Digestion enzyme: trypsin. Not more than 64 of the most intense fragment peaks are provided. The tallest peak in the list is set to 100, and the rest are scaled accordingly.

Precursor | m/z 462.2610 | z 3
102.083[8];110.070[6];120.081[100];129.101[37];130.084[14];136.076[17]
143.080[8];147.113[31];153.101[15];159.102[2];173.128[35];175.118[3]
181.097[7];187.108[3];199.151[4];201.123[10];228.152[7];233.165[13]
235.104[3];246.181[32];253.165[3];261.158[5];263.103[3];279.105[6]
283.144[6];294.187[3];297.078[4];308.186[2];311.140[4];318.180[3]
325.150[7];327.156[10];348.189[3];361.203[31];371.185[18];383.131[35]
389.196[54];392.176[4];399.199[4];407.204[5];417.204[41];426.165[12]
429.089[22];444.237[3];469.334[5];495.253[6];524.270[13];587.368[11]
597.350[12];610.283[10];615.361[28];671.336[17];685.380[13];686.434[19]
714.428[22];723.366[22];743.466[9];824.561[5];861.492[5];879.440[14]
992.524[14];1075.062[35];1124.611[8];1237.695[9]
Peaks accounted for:
m/z 147.113: y1
m/z 246.181: y2
m/z 361.203: y3
m/z 524.270: y4
m/z 671.336: y5
m/z 1124.611: y9
m/z 1237.695: y10
m/z 261.158: b2
m/z 615.361: b5
m/z 308.186: b5++
m/z 714.428: b6
m/z 861.492: b7
m/z 129.101: y1-H2O
m/z 130.084: y1-NH3
m/z 597.350: b5-H2O
m/z 233.165: a2
m/z 587.368: a5
m/z 686.434: a6
m/z 348.189: int. TVF
m/z 426.165: int. FYD
m/z 120.081: imm. F
m/z 136.076: imm. Y
ID: FIRPTVFYDVK - near certain
Theoretical neutral mass: 1383.7551 Da
Matched intensity: 48%
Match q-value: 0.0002
Precursor neutral mass: 1383.761 Da
Order not shown by the fragments: R3-T5